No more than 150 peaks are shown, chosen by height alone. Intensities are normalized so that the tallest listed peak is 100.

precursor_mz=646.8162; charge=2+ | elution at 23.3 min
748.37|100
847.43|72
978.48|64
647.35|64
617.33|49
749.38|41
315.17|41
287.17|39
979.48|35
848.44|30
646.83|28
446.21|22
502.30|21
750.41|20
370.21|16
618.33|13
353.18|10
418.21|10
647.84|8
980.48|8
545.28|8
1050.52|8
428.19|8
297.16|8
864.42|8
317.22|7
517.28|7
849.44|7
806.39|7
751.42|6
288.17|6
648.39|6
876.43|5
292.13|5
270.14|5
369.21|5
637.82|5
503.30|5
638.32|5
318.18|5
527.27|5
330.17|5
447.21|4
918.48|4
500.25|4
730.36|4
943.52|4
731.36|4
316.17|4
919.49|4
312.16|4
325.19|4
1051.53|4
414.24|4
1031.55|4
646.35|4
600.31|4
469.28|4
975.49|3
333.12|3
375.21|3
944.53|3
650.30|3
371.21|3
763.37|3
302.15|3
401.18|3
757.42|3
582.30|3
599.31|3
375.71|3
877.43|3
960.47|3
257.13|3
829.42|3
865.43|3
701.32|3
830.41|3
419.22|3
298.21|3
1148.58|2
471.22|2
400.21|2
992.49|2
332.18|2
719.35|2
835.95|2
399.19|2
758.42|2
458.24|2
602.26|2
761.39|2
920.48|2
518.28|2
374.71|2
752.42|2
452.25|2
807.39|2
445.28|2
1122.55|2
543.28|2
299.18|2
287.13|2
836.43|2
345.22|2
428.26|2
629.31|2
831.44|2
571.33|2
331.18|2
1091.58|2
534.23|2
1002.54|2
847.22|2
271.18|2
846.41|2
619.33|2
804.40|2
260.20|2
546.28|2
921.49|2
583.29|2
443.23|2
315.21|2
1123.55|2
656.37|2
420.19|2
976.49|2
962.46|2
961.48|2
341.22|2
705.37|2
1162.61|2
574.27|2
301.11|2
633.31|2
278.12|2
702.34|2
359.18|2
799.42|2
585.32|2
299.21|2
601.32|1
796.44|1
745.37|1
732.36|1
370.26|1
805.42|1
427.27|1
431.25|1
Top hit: SGGLMVMN(deam)GQGLK
Assignment confidence: very likely, 90%
Formula: C53H93N15O18S2; Calculated monoisotopic mass: 1291.6264 Da; Matched intensity: 56%; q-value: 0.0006; Protein match: Peptidase, S9B (Dipeptidyl peptidase IV) subfamily (MXAN_6038, Q1CZK0); Protein's organism: Myxococcus xanthus; Neutral mass: 1291.618 Da; Order not shown by the fragments: S1-G2, G3-L4, L12-K13
Peak annotations:
m/z 260.20: y2
m/z 287.17: a4
m/z 288.17: a4 iso1
m/z 297.16: b4-H2O
m/z 301.11: int(N(deam)GQ)
m/z 302.15: int(GLM)
m/z 315.17: b4
m/z 316.17: b4 iso1
m/z 317.22: y3
m/z 359.18: int(GGLM)
m/z 418.21: a5
m/z 427.27: y4-H2O
m/z 428.19: b5-H2O
m/z 445.28: y4
m/z 446.21: b5
m/z 447.21: b5 iso1
m/z 502.30: y5
m/z 503.30: y5 iso1
m/z 517.28: a6
m/z 518.28: a6 iso1
m/z 527.27: b6-H2O
m/z 545.28: b6
m/z 546.28: b6 iso1
m/z 617.33: y6
m/z 618.33: y6 iso1
m/z 619.33: y6 iso2
m/z 637.82: parent-H2O^2
m/z 638.32: parent-H2O^2 iso1
m/z 748.37: y7
m/z 830.41: y8-NH3
m/z 847.43: y8
m/z 848.44: y8 iso1
m/z 849.44: y8 iso2
m/z 978.48: y9
m/z 979.48: y9 iso1
m/z 980.48: y9 iso2
m/z 1148.58: y11

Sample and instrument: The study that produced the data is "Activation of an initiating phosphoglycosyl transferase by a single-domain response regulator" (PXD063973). Sample: Myxococcus xanthus DK 1622. Conditions of this sample: strain: DK1622 background; material: cells. Peptides were produced with trypsin as the protease. MS/MS on Orbitrap Exploris 480, fragmentation by HCD.